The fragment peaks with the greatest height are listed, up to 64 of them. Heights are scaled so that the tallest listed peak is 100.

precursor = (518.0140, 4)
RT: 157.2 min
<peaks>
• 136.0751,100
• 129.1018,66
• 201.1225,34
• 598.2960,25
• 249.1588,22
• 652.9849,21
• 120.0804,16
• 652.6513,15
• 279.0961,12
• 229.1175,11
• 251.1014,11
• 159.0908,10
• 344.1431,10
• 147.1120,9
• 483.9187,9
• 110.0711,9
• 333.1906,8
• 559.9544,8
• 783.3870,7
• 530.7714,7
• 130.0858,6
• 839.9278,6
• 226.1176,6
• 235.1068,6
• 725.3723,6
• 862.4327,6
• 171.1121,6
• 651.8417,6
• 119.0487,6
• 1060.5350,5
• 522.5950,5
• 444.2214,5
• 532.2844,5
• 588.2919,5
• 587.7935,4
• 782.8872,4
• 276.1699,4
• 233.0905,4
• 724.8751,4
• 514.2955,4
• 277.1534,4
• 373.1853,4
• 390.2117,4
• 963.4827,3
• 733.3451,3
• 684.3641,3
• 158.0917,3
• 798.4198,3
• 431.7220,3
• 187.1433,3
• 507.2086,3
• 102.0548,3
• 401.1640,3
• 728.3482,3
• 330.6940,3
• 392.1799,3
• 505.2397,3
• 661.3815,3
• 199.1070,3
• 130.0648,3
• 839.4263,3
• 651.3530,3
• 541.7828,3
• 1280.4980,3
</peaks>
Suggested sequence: LYDLDFKNPTSDKAQWK
Match confidence: 0.99
Competing matches: n/a
Molecular formula: C95H141N23O29
Mass error: +0.2 ppm
Matched intensity: 85%
Cleavages seen: 14 of 16
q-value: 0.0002
Measured neutral mass: 2068.027 Da
Peak assignments: {"120.0804": "immonium F", "129.1018": "y1-18", "130.0858": "y1-17", "136.0751": "immonium Y", "147.1120": "y1", "159.0908": "immonium W", "171.1121": "internal PT-28", "199.1070": "internal PT", "201.1225": "internal DL-28", "229.1175": "internal DL", "249.1588": "a2", "251.1014": "internal YD-28", "276.1699": "internal FK", "277.1534": "b2", "279.0961": "internal YD", "330.6940": "y5^2", "333.1906": "y2", "344.1431": "internal DLD", "390.2117": "internal FKN", "392.1799": "b3", "401.1640": "internal PTSD", "431.7220": "y7^2", "444.2214": "y3-17", "483.9187": "y12^3", "505.2397": "internal DFKN", "507.2086": "internal YDLD", "530.7714": "y9^2", "532.2844": "y4", "559.9544": "y14^3", "587.7935": "y10^2", "588.2919": "y10^2 M+1", "598.2960": "y15^3", "651.8417": "y11^2", "652.6513": "y16^3", "652.9849": "y16^3 M+1", "725.3723": "y12^2", "782.8872": "y13^2", "783.3870": "y13^2 M+1", "839.4263": "y14^2", "862.4327": "y7", "963.4827": "y8", "1060.5350": "y9"}

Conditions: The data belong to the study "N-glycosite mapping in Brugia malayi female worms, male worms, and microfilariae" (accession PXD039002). In terms of species, the sample is from Brugia malayi. Sample conditions: material: whole worms; time: adult male; treatment: PNGase F deglycosylation in 18O water; extract: total tryptic peptides (no enrichment). Protein cleavage by trypsin. Instrument used: Q Exactive.